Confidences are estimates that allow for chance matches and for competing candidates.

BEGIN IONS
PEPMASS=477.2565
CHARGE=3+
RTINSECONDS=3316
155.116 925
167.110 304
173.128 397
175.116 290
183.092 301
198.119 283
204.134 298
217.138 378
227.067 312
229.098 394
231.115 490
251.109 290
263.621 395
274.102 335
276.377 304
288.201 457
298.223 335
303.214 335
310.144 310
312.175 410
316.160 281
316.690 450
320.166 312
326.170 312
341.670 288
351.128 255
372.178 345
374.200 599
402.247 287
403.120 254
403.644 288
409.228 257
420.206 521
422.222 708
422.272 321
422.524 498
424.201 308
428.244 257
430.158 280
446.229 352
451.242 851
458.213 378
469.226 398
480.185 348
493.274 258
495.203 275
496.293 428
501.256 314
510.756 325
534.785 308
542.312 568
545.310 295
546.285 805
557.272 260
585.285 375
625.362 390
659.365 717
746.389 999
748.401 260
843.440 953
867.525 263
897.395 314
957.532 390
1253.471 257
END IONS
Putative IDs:
1) GSVVMIPSYALHR	0.99
Modifications: none
Chemical formula: C64H104N18O17S
Bonds covered: 6 of 12
Ion assignments: y1 (175.116); y2 (312.175); y7++ (422.222); y4 (496.293); y5 (659.365); y6 (746.389); y7 (843.440)

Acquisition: The sample comes from Rattus norvegicus. The sample: strain: Sprague-Dawley; material: liver tissue. Digest: trypsin. The mass spectrometer used for acquisition was impact II.